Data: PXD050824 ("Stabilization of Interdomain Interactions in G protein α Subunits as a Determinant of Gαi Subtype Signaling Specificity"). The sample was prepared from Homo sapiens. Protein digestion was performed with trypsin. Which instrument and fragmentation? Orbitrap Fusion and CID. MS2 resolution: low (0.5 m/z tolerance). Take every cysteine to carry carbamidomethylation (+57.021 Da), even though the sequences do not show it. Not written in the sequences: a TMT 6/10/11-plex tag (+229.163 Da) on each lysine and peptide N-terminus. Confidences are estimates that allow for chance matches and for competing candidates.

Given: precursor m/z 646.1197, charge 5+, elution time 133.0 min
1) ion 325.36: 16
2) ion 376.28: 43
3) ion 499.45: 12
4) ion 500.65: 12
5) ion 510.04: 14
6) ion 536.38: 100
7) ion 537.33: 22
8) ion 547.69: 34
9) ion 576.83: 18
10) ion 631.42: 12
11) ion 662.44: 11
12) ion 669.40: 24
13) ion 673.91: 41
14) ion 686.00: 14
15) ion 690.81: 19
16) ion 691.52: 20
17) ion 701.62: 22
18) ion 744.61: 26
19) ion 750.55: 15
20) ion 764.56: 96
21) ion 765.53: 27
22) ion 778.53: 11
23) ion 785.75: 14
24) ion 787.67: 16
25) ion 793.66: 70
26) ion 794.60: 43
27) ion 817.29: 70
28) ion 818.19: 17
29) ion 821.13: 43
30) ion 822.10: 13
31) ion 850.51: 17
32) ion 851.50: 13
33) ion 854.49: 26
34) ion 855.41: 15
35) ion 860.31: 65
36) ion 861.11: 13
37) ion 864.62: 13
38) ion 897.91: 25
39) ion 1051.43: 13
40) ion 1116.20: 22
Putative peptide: TSAAQAIHPGCGFLSENMEFAELCK, 0.99
Chemical formula: C134[13C]8H222N34[15N]2O43S3; Monoisotopic mass: 3225.5663 Da; Bond coverage: 12 of 24; Organism: Homo sapiens; Residues whose order the peaks leave open: T1-C11, N17-M18, F20-A21
Assignments: y(2) (536.38), b(13)²⁺ (764.56), y(1) (376.28), b(14)²⁺ (821.13), b(7)-H2O (854.49), b(19)²⁺ (1116.20), y(2) M+1 (537.33), b(12)²⁺ (690.81), y(12)²⁺ (850.51), y(3)²⁺ (325.36), y(10)²⁺ (750.55), b(7)-H2O M+1 (855.41), y(9)²⁺ (686.00), b(15)²⁺ (864.62), b(18)²⁺ (1051.43), y(3)-H2O (631.42), b(11)²⁺ (662.44), y(4) (778.53)